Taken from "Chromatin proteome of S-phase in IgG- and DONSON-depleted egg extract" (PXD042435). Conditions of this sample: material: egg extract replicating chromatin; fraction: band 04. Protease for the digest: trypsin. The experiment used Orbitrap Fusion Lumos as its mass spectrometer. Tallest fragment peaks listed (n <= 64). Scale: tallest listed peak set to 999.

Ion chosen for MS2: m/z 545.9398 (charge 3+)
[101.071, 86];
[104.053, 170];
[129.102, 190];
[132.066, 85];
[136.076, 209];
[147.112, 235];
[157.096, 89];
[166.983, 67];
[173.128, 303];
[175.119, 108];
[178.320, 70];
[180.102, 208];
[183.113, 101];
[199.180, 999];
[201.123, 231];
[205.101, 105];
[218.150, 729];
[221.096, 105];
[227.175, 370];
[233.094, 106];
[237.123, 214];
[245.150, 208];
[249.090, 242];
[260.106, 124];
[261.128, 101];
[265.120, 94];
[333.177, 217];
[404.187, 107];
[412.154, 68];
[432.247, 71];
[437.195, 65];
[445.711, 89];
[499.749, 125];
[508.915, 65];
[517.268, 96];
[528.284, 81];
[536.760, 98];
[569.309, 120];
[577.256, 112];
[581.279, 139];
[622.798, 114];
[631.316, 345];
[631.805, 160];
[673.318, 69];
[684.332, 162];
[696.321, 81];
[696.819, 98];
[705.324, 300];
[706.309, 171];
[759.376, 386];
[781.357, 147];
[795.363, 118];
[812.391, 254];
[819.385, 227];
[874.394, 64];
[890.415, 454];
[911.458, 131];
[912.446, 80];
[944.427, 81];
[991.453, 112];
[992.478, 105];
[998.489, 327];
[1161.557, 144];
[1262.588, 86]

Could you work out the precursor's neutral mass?
Neutral mass = 3 × (m/z − 1.00728) = 1634.798 Da.

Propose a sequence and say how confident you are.
1. ILM(+15.99)TYSVQDHVDAK	0.99

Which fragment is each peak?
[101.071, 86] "immonium Q";
[104.053, 170] "immonium M";
[129.102, 190] "y1-18";
[132.066, 85] "unassigned";
[136.076, 209] "immonium Y";
[147.112, 235] "y1";
[157.096, 89] "unassigned";
[166.983, 67] "unassigned";
[173.128, 303] "unassigned";
[175.119, 108] "unassigned";
[178.320, 70] "unassigned";
[180.102, 208] "unassigned";
[183.113, 101] "unassigned";
[199.180, 999] "a2";
[201.123, 231] "y2-17";
[205.101, 105] "unassigned";
[218.150, 729] "y2";
[221.096, 105] "int M(+15.99)T-28";
[227.175, 370] "b2";
[233.094, 106] "unassigned";
[237.123, 214] "int TY-28";
[245.150, 208] "unassigned";
[249.090, 242] "int M(+15.99)T";
[260.106, 124] "unassigned";
[261.128, 101] "int LM(+15.99)";
[265.120, 94] "int TY";
[333.177, 217] "y3";
[404.187, 107] "unassigned";
[412.154, 68] "int M(+15.99)TY";
[432.247, 71] "y4";
[437.195, 65] "unassigned";
[445.711, 89] "unassigned";
[499.749, 125] "y9^2";
[508.915, 65] "unassigned";
[517.268, 96] "unassigned";
[528.284, 81] "unassigned";
[536.760, 98] "unassigned";
[569.309, 120] "y5";
[577.256, 112] "unassigned";
[581.279, 139] "y10^2";
[622.798, 114] "y11-18^2";
[631.316, 345] "unassigned";
[631.805, 160] "y11^2";
[673.318, 69] "y12-64^2";
[684.332, 162] "y6";
[696.321, 81] "y12-18^2";
[696.819, 98] "y12-18^2 13C";
[705.324, 300] "y12^2";
[706.309, 171] "unassigned";
[759.376, 386] "unassigned";
[781.357, 147] "unassigned";
[795.363, 118] "y7-17";
[812.391, 254] "y7";
[819.385, 227] "unassigned";
[874.394, 64] "unassigned";
[890.415, 454] "unassigned";
[911.458, 131] "y8";
[912.446, 80] "unassigned";
[944.427, 81] "unassigned";
[991.453, 112] "unassigned";
[992.478, 105] "unassigned";
[998.489, 327] "y9";
[1161.557, 144] "y10";
[1262.588, 86] "y11"

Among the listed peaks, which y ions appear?
y1, y2, y3, y4, y5, y6, y7, y8, y9, y10, y11 and y12.

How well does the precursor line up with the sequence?
The theoretical value, m/z 545.9397, yields a relative error of +0.1 ppm.